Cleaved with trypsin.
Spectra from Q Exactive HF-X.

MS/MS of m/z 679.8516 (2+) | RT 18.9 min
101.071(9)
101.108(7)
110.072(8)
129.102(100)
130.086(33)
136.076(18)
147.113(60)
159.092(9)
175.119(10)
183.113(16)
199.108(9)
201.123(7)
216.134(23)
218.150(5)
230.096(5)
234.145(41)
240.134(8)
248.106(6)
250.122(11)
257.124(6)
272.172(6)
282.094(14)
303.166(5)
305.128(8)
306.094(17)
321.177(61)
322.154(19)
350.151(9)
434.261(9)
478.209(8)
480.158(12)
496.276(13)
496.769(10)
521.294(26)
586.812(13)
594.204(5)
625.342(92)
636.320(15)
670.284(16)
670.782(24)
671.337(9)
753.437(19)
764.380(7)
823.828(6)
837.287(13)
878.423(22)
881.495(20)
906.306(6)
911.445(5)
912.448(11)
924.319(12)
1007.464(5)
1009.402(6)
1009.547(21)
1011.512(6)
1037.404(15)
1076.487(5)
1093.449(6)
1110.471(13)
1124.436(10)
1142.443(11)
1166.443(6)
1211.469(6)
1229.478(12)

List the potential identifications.
WYQQKPGQAPR (99%)

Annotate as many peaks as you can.
101.071 Q immonium
101.108 K immonium
136.076 Y immonium
159.092 W immonium
175.119 y1
257.124 int. GQA
272.172 y2
322.154 a2
350.151 b2
478.209 b3
496.769 y9-NH3 2+
586.812 y10 2+
625.342 y6
671.337 prec-NH3 2+
753.437 y7
881.495 y8
1009.547 y9

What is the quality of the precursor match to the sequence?
The calculated m/z comes out at 679.8518, for an error of -0.3 ppm.

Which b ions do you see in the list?
b2 and b3.